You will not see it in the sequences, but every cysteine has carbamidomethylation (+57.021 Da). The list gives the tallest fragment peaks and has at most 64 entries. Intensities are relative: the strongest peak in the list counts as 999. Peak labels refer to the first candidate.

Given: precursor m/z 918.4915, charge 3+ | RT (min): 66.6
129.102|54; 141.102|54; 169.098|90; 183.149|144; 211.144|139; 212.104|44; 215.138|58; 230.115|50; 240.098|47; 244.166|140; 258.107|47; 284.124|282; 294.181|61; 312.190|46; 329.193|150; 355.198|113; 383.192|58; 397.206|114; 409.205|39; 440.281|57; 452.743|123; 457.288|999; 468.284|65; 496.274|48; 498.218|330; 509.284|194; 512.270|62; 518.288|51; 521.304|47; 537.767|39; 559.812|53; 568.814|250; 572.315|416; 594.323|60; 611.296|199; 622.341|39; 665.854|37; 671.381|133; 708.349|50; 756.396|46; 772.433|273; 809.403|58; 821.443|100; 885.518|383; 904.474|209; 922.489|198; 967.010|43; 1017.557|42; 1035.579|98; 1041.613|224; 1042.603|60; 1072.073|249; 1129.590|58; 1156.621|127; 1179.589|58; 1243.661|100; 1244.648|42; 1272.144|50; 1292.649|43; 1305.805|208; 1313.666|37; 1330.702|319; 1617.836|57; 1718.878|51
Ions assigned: y4 457.288, y5 +N(+0.98) 572.315, y6 +V 671.381, y7 +T 772.433, y8 +L 885.518, y10 +GV 1041.613, y10++ 521.304, y11 +D 1156.621, y12 +S 1243.661, y12++ 622.341, y13 +S 1330.702, y13++ 665.854, y16 +SSL 1617.836, y17 +T 1718.878, y19++ +TI 967.010, y21++ +PL 1072.073, y22++ +D 1129.590, y25++ +ADV 1272.144, b2 +IP 211.144, b4 +AD 397.206, b5 +V 496.274, b6 +D 611.296, b7 +P 708.349, b8 +L 821.443, b9 +T 922.489, b10 +I 1035.579, y1-H2O 129.102, y13-NH3 1313.666, b9-H2O 904.474, b10-H2O 1017.557, b13-H2O 1292.649, a2 183.149, a5 468.284, int(PA-CO) 141.102, int(PA) 169.098, int(LT) 215.138, int(PAD) 284.124, int(PLT-H2O) 294.181, int(PLT) 312.190, int(PADV) 383.192, int(PADVD) 498.218
Candidate sequences:
* IPADVDPLTITSSLSSDGVLTVN(+0.98)GPRK, 0.95
Calculated monoisotopic mass: 2752.4495 Da
Precursor error: +1.2 ppm
Share of listed intensity explained: 75%
Bond coverage: 18 of 26
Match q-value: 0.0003
Source protein: Alpha-crystallin B chain (CRYAB, P02511)
Position in protein: 124-150
Neutral mass: 2752.453 Da

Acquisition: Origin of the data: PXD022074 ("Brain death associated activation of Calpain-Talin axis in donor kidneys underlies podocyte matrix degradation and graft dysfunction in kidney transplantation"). In terms of species, the sample is from Homo sapiens. Recorded for this sample: run type: fraction series; material: kidney cortex biopsy, pooled; fraction: gel slice 20. The digestion used trypsin. Mass spectrometer used: Q Exactive HF.